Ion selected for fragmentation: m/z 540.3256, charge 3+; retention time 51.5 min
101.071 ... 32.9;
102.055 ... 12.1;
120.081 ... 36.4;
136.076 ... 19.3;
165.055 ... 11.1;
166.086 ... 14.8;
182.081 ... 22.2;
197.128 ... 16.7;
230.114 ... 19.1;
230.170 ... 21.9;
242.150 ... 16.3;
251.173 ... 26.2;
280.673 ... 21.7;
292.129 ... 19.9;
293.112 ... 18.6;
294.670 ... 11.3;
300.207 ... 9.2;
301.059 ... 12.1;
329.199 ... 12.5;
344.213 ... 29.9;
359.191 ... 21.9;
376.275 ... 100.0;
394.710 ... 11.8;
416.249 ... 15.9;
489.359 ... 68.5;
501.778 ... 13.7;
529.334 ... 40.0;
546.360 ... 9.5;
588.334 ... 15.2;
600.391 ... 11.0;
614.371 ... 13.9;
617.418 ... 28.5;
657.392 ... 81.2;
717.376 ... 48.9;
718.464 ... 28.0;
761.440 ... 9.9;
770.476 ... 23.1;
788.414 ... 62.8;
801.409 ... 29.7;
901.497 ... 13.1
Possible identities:
1. (+229.16)-NPFEALTQIK(+229.16) [almost certain, 99%]
Explained intensity: 53%
Bonds covered: 8 of 9
Neutral mass: 1617.955 Da
Order taken from the database: P2-F3
Annotation: y1+ at 376.275 | y2+ at 489.359 | b5+ at 788.414 | b4+ at 717.376 | imm F at 120.081 | imm Q at 101.071 | b1+ at 344.213 | y3+ at 617.418 | y4+ at 718.464 | intact tag at 230.170 | TQ internal at 230.114 | QI internal at 242.150 | b3+ at 588.334 | b6+ at 901.497 | imm E at 102.055 | y3-NH3+ at 600.391

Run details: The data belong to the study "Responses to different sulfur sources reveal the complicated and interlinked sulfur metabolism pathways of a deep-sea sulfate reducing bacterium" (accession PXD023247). Sample: Oceanidesulfovibrio marinus. Conditions of this sample: run type: fraction series; strain: CS1; material: cells. Proteins were cut into peptides with trypsin. MS instrument: Q Exactive Plus | fragmentation: HCD.